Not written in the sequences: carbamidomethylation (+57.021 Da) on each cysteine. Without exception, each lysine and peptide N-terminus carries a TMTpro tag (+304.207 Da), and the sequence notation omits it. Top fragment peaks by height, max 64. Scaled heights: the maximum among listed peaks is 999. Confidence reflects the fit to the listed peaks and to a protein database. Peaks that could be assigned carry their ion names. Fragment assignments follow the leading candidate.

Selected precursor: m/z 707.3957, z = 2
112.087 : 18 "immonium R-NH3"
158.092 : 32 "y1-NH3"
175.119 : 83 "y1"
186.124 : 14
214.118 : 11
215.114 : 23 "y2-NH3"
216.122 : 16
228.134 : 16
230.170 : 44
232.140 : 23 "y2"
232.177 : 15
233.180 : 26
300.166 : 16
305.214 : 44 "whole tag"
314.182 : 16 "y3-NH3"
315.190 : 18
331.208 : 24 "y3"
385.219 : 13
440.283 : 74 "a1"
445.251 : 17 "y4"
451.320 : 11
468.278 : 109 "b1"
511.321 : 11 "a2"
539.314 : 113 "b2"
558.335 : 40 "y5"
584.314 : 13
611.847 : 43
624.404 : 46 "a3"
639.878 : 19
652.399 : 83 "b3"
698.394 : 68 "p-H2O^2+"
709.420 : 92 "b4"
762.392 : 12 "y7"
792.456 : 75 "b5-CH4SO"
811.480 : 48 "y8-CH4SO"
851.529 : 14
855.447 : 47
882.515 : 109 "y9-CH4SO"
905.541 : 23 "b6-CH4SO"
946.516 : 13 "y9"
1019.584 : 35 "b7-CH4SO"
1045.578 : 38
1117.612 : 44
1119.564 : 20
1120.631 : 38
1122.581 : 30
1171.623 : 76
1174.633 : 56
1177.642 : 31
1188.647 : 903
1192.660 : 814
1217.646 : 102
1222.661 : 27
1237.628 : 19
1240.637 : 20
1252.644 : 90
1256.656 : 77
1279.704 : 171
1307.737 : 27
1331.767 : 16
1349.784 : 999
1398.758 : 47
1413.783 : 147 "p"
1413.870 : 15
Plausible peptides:
1. YAIGM(+15.99)LNVGR (prob. 0.99)
Mods: oxidation on M5 | Molecular formula: C56[13C]7H105N15[15N]2O17S | Precursor mass error: -0.2 ppm | Share of listed intensity explained: 26% | Backbone bonds with an ion: 9 of 9 | From protein: Short/branched chain specific acyl-CoA dehydrogenase, mitochondrial (ACADSB, A0A9F2PL75) | Residues: 286-295 | Organism: Python bivittatus | Order taken from the database: none

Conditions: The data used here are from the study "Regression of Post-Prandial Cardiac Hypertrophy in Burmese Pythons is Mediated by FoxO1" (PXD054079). Sample source (organism): Python bivittatus. Experimental condition: material: heart ventricle tissue; mixed: pooled feeding timepoints (TMT multiplex). The peptides come from proteins digested with trypsin. Spectrometer: Q Exactive HF-X. Processing: isotope clusters collapsed and converted to charge 1; other peaks left as measured.